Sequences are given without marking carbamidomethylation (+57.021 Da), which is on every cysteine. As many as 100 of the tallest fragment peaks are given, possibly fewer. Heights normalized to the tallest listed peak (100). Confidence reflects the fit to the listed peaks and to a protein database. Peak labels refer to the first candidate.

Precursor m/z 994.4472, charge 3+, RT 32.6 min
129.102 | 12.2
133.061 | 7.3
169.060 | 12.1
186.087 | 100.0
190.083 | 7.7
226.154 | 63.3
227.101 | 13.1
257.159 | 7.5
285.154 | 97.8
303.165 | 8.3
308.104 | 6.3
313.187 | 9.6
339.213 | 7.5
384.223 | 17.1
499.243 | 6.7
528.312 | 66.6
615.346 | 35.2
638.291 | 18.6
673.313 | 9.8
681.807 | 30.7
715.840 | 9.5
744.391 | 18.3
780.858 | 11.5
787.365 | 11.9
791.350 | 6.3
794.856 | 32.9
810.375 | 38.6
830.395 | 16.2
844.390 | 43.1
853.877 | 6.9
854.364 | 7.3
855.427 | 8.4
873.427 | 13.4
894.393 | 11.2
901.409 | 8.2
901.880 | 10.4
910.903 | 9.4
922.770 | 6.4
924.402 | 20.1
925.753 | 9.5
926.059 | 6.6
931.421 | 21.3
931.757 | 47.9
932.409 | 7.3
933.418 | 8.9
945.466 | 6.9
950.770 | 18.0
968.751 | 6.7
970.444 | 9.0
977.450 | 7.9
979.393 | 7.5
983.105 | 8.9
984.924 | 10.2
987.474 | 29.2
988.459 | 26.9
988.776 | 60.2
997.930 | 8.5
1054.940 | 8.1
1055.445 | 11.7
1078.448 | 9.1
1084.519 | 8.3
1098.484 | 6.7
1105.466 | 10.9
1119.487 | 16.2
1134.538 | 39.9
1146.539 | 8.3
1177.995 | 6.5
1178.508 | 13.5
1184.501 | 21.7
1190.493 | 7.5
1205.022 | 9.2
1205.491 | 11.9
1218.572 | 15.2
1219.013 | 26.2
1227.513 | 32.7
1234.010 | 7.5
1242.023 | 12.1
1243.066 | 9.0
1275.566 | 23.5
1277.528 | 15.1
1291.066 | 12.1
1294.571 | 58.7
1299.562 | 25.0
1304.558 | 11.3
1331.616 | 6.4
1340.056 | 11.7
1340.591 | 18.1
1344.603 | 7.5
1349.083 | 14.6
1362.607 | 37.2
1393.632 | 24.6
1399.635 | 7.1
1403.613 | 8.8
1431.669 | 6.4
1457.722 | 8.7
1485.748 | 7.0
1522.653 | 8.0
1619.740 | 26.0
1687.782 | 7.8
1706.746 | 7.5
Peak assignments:
133.061: y1
169.060: b2-NH3
186.087: b2
190.083: y2
226.154: int PK
227.101: int PE
257.159: a3
285.154: b3
303.165: y3
308.104: int CF
313.187: int NVV
384.223: b4
499.243: b5
528.312: y5
615.346: y6
638.291: b11^2
681.807: b12^2
744.391: y7
787.365: b7
794.856: b14^2
810.375: y14^2
844.390: b15^2
853.877: y15^2
855.427: y8-H2O
873.427: y8
924.402: b16^2
970.444: y9-NH3
987.474: y9
988.459: parent-H2O^3
988.776: parent-NH3^3
997.930: b17^2
1119.487: b19^2
1134.538: y10
1146.539: b10
1177.995: y20^2
1219.013: b21-NH3^2
1227.513: b21^2
1275.566: b11
1277.528: y11-NH3
1291.066: y22-NH3^2
1294.571: y11
1299.562: y22^2
1340.591: y23-NH3^2
1344.603: b12-H2O
1349.083: y23^2
1362.607: b12
1393.632: y12
1619.740: y14
1687.782: b15
1706.746: y15
Candidates, best first:
1. ANVVDKCCKAESPEVCFNEESPKIGN	99%
Molecular formula: C123H197N35O45S3
Theoretical neutral mass: 2980.3365 Da
Cleavages seen: 20 of 25
Organism: Homo sapiens

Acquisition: The specimen is from Homo sapiens. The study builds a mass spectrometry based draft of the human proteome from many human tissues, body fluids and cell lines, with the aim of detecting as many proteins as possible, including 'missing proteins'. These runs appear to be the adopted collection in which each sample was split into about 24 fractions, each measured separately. The fragments were produced by HCD.